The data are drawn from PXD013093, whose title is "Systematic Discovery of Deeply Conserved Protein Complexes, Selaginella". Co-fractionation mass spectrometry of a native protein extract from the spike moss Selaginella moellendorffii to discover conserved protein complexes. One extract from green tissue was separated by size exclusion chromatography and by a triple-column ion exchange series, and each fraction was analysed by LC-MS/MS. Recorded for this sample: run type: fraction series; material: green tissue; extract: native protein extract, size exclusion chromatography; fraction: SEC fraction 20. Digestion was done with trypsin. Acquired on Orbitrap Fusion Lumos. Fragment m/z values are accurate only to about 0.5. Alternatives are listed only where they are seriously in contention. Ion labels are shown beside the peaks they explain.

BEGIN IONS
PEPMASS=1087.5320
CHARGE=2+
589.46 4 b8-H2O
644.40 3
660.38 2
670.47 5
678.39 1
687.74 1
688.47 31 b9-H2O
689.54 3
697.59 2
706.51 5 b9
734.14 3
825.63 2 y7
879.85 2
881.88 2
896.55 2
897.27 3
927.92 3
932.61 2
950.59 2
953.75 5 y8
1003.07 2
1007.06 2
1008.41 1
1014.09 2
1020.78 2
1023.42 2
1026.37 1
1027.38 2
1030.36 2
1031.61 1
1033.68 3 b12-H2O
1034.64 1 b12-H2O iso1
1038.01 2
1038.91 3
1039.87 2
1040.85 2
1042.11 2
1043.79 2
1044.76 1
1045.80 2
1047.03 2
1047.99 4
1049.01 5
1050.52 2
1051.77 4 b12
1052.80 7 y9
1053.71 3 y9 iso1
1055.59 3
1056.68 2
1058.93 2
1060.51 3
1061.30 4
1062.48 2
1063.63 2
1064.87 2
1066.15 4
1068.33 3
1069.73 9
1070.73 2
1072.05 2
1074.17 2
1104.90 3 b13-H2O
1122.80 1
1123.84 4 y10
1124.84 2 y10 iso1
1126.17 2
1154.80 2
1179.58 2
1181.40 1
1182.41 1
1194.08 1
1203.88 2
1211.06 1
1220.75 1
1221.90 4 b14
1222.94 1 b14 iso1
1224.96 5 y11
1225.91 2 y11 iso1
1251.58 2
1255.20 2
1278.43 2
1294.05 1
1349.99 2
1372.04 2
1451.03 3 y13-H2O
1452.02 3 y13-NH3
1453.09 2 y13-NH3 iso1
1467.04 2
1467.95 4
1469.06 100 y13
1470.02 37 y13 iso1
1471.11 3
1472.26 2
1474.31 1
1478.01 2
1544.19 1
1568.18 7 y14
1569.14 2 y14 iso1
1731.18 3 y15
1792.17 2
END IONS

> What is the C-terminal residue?
Lysine, symbol K.

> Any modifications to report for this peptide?
No.

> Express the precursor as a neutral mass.
That works out to 2173.049 Da: (m/z − 1.00728) × 2.

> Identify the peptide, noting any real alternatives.
GGGGGGTYVPFTAVQQYNATTK
Confidence: 0.99

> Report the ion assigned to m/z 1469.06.
Identity of m/z 1469.06: y13 - the last 13 residues (PFTAVQQYNATTK), charge 1+.

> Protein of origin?
Plastid lipid-associated protein/fibrillin conserved domain-containing protein (SELMODRAFT_187691, D8TEJ3), residues 129 to 150.